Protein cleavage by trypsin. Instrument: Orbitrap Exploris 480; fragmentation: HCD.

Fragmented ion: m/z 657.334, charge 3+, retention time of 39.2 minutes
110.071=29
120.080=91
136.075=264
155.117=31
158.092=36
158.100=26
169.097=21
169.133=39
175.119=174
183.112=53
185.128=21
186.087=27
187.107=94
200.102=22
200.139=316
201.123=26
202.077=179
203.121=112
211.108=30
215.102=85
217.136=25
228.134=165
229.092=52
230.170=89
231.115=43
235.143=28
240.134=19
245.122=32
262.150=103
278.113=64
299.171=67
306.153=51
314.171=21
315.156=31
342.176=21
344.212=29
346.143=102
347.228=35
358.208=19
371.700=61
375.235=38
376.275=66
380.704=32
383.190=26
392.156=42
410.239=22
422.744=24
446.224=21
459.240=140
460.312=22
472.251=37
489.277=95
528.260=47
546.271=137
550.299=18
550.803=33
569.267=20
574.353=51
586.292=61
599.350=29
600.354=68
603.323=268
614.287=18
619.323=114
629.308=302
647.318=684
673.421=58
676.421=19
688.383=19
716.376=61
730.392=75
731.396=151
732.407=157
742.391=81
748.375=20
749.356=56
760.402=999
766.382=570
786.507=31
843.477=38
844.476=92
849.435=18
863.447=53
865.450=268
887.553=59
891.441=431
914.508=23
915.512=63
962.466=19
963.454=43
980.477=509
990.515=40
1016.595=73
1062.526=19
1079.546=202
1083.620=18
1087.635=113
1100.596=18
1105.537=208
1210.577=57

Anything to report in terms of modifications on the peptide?
Yes, specifically a TMT 6/10/11-plex tag on the N-terminus.

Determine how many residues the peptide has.
15 amino acid residues.

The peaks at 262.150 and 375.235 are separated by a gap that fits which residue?
The residue mass of leucine or isoleucine (L/I) is 113.084, which matches the gap of 113.085.

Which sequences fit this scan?
[TMT6plex]-NDSTLMVDVYNNLSR (confidence 0.99)

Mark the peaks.
136.075: Y immonium
158.092: y1-NH3+
175.119: y1+
183.112: internal LS-H2O
187.107: internal VD-CO
200.139: internal NL-CO
201.123: internal LS
203.121: internal MV-CO
215.102: internal VD
228.134: internal NL
229.092: internal NN
230.170: intact tag
231.115: internal MV
245.122: y2-NH3+
262.150: y2+
278.113: internal YN
314.171: internal VDV
342.176: internal NNL
344.212: b1+
346.143: internal MVD
358.208: y3-NH3+
375.235: y3+
392.156: internal YNN
459.240: b2+
472.251: y4-NH3+
489.277: y4+
528.260: b3-H2O+
546.271: b3+
586.292: y5-NH3+
603.323: y5+
619.323: a4+
629.308: b4-H2O+
647.318: b4+
732.407: a5+
742.391: b5-H2O+
748.375: y6-H2O+
749.356: y6-NH3+
760.402: b5+
766.382: y6+
863.447: a6+
865.450: y7+
891.441: b6+
962.466: y8-H2O+
963.454: y8-NH3+
980.477: y8+
990.515: b7+
1062.526: y9-NH3+
1079.546: y9+
1105.537: b8+
1210.577: y10+